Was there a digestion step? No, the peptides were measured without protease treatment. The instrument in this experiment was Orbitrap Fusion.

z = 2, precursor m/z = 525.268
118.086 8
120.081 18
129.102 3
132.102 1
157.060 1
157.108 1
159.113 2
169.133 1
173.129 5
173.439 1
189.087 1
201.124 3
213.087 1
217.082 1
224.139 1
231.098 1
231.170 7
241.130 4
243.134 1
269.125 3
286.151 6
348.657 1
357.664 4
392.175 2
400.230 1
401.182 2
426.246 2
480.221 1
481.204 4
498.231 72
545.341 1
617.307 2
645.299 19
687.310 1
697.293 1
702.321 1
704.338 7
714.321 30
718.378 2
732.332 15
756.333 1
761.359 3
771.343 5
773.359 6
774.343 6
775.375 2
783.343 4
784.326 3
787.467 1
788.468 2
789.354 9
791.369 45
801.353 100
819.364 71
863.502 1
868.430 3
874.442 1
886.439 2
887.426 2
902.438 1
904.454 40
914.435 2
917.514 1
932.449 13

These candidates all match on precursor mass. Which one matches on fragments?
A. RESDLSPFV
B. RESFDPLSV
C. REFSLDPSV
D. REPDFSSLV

D, which is REPDFSSLV. How many b and y ions match? 3 for A, 4 for B, 4 for C and 8 for D.

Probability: 0.99
Fragment matches: 118.086 [y1], 231.170 [y2], 286.151 [b2], 498.231 [b4], 645.299 [b5], 732.332 [b6], 819.364 [b7], 932.449 [b8], 269.125 [b2-NH3], 480.221 [b4-H2O], 481.204 [b4-NH3], 714.321 [b6-H2O], 357.664 [b6-H2O^2], 801.353 [b7-H2O], 401.182 [b7-H2O^2], 914.435 [b8-H2O], 617.307 [a5], 704.338 [a6], 791.369 [a7], 904.454 [a8], 173.129 [int. SL-CO], 201.124 [int. SL], 213.087 [int. PD], 120.081 [imm. F]